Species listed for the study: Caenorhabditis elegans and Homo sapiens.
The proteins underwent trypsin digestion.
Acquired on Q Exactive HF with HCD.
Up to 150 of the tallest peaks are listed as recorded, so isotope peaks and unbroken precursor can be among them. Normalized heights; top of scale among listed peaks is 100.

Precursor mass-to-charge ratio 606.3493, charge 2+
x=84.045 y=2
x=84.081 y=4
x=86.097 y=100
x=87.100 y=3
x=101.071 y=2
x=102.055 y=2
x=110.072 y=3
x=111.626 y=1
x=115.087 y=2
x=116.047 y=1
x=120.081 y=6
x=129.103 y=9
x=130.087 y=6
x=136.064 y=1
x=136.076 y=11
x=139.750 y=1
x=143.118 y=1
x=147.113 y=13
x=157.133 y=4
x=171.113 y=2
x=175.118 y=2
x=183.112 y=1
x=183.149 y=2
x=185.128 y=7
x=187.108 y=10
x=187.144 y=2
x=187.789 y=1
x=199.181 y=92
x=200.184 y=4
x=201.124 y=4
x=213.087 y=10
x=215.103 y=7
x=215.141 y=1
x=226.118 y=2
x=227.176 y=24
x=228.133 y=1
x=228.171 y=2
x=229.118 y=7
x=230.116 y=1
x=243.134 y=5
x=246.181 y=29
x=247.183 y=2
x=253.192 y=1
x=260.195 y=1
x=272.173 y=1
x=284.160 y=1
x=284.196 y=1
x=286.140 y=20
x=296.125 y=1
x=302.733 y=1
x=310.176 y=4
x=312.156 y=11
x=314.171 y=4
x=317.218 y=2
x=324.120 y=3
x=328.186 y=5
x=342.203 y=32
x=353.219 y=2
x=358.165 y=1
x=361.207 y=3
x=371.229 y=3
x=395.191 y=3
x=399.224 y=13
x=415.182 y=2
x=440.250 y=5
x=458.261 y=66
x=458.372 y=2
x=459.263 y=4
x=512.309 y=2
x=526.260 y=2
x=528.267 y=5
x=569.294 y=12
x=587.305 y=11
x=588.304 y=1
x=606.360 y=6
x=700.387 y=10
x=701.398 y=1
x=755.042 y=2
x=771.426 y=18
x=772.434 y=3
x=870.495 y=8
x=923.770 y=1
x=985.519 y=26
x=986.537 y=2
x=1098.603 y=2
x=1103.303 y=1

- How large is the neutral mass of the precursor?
  Evaluating 2 × (m/z − 1.00728) gives 1210.684 Da.

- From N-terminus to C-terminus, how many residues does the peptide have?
  Peptide length = 11 residues.

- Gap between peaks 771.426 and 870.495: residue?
  Gap of 99.069 observed, consistent with residue mass 99.068 for valine (V).

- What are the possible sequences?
  IIDVAIEPDVK
How sure: 99%
Also possible: none

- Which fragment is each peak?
  * 84.045 = Imm-E-H2O
* 84.081 = Imm-K-NH3
* 86.097 = Imm-L/I
* 87.100 = Imm-L/I 13C
* 102.055 = Imm-E
* 129.103 = y1-H2O
* 130.087 = y1-NH3
* 143.118 = VA-CO internal
* 147.113 = y1
* 157.133 = AI-CO internal
* 171.113 = VA internal
* 185.128 = AI internal
* 187.108 = DV-CO internal
* 199.181 = a2
* 200.184 = a2 13C
* 201.124 = ID-CO internal
* 213.087 = PD internal
* 215.103 = DV internal
* 215.141 = IE-CO internal
* 227.176 = b2
* 228.171 = y2-H2O
* 229.118 = ID internal
* 243.134 = IE internal
* 246.181 = y2
* 247.183 = y2 13C
* 284.196 = VAI internal
* 286.140 = DVA internal
* 312.156 = PDV internal
* 314.171 = AIE internal
* 328.186 = IDV internal
* 342.203 = b3
* 361.207 = y3
* 399.224 = IDVA internal
* 440.250 = y4-H2O
* 458.261 = y4
* 459.263 = y4 13C
* 512.309 = b5
* 569.294 = y5-H2O
* 587.305 = y5
* 588.304 = y5 13C
* 700.387 = y6
* 771.426 = y7
* 772.434 = y7 13C
* 870.495 = y8
* 985.519 = y9
* 1098.603 = y10

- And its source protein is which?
  Low-density lipoprotein receptor-related protein (lrp-1, Q04833, Caenorhabditis elegans), residues 2453 to 2463.